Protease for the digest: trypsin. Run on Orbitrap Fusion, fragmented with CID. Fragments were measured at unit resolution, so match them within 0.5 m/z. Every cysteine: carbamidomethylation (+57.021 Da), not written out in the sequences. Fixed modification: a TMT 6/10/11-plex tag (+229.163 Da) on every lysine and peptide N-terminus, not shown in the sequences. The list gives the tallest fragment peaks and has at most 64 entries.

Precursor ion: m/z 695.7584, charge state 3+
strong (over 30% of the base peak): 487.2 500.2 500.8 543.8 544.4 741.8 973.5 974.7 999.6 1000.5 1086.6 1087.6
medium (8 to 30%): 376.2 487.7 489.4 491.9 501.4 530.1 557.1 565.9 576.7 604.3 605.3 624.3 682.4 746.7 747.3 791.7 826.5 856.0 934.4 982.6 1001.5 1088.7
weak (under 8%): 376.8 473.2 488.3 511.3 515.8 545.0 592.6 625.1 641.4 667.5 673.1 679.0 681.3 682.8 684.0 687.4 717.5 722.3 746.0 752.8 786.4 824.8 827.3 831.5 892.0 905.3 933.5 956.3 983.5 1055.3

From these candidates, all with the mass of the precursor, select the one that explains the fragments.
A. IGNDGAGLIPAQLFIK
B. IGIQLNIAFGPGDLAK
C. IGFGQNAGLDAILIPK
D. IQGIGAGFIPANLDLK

Answer D: IQGIGAGFIPANLDLK.

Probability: 0.99
Annotated peaks: y1 (376.2) | b8^2+ (487.2) | y2 (489.4) | a3 or y7^2+ (500.2) | b3-17 (511.3) | b9^2+ (543.8) | y8^2+ (557.1) | y3 (604.3) | y3 13C (605.3) | b4-17 (624.3) | b4 (641.4) | y4 (717.5) | b13^2+ (741.8) | b7 (826.5) | b7 13C (827.3) | y5 (831.5) | b8 (973.5) | y7-17 (982.6) | y7-17 13C (983.5) | y7 (999.6) | y7 13C (1000.5) | b9 (1086.6) | b9 13C (1087.6)